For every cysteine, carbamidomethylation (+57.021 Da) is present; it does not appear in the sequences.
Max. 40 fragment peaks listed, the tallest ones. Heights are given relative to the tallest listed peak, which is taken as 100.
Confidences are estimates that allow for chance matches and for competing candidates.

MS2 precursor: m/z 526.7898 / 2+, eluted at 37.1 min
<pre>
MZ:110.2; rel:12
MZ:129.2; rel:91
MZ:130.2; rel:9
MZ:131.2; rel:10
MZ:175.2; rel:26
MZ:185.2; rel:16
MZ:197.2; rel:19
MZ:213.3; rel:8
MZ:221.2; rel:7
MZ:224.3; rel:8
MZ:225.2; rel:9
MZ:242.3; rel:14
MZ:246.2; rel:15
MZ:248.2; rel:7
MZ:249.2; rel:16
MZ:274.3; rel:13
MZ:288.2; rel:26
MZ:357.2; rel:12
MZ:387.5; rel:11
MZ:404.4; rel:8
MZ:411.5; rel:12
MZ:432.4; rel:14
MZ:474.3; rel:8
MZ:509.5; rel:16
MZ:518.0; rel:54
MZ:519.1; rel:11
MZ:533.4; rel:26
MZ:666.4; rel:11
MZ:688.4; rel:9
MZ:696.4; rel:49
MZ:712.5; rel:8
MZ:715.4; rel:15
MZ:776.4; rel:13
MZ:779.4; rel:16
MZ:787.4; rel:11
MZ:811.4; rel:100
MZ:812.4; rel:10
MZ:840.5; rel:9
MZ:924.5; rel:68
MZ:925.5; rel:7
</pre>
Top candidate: KLDYTAVSR
How sure: high
Formula: C46H77N13O15
Precursor error: -1.1 ppm
Share of listed intensity explained: 49%
Bonds covered: 6 of 8
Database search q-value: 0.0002
Precursor neutral mass: 1051.565 Da
Order taken from the database: A6-S8
Explained peaks:
m/z 175.2: y1
m/z 224.3: b2-18
m/z 225.2: b2-17
m/z 242.3: b2
m/z 357.2: b3
m/z 432.4: y4
m/z 518.0: parent-18^2
m/z 533.4: y5
m/z 696.4: y6
m/z 811.4: y7
m/z 812.4: y7 M+1
m/z 924.5: y8
m/z 925.5: y8 M+1

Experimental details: Protein digestion was performed with trypsin. Spectra were acquired on Orbitrap Fusion Lumos. Fragment masses are of low resolution, good to about 0.5 m/z.